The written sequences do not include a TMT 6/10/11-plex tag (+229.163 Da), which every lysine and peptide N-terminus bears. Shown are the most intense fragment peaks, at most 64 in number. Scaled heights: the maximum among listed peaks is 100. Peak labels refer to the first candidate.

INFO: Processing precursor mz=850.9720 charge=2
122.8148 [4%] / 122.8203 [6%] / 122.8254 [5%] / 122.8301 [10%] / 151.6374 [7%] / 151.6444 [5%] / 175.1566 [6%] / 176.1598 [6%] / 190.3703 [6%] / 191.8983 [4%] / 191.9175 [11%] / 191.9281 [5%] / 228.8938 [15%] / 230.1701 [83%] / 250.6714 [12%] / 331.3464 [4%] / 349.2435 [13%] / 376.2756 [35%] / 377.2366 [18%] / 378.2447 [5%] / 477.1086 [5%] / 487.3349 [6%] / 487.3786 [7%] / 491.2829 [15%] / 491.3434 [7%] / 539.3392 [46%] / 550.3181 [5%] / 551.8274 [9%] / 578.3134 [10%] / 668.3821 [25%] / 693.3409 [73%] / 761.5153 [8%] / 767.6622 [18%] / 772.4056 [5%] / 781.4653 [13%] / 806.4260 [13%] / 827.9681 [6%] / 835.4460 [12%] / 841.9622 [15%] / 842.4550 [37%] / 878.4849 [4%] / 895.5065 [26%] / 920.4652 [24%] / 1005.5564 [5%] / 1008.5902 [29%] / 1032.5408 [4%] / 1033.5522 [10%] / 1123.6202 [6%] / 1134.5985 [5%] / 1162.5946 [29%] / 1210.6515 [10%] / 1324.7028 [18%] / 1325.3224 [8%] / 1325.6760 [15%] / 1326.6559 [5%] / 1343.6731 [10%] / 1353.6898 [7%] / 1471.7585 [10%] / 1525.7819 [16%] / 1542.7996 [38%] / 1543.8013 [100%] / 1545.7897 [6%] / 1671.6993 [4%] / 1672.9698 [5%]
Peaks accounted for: 376.2756 = y1+ +K, 539.3392 = y2+ +Y, 668.3821 = y3+ +E, 781.4653 = y4+ +L, 895.5065 = y5+ +N, 1008.5902 = y6+ +I, 1123.6202 = y7+ +D, 1210.6515 = y8+ +S, 1324.7028 = y9+ +N, 377.2366 = b1+ +F, 491.2829 = b2+ +N, 578.3134 = b3+ +S, 693.3409 = b4+ +D, 806.4260 = b5+ +I, 920.4652 = b6+ +N, 1033.5522 = b7+ +L, 1162.5946 = b8+ +E, 878.4849 = y5-NH3+, 349.2435 = a1+, 550.3181 = a3+, 1005.5564 = a7+, 1134.5985 = a8+, 841.9622 = precursor-H2O++, 842.4550 = precursor-NH3++, 230.1701 = intact tag
Suggested sequence: FNSDINLEYK
Confidence in the match: confident, 99%
Mods: only the fixed ones
Elemental formula: C72[13C]8H123N15[15N]2O23
Calculated monoisotopic mass: 1699.9187 Da
Precursor error: +6.3 ppm
Share of listed intensity explained: 57%
Bonds covered: 9 of 9
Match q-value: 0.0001
Protein match: Phosphocarrier protein HPr (BWR10_08630, A0A0D6UD09)
Protein positions: 29-38
Organism: Lacticaseibacillus rhamnosus
Measured neutral mass: 1699.929 Da

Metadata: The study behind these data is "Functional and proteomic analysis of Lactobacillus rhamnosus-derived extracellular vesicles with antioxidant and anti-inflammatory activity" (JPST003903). Material from Lacticaseibacillus rhamnosus was analysed. Conditions of this sample: strain: BS-Pro-8 (KCTC 15876BP); material: bacterial vesicles (extracellular vesicles and cell-derived vesicles, pooled); method: TMT 6-plex, nano-LC C18, Orbitrap Exploris 480; tmt channels: extracellular vesicles and cell-derived vesicles. Digestion protease: trypsin. Fragmentation method: HCD.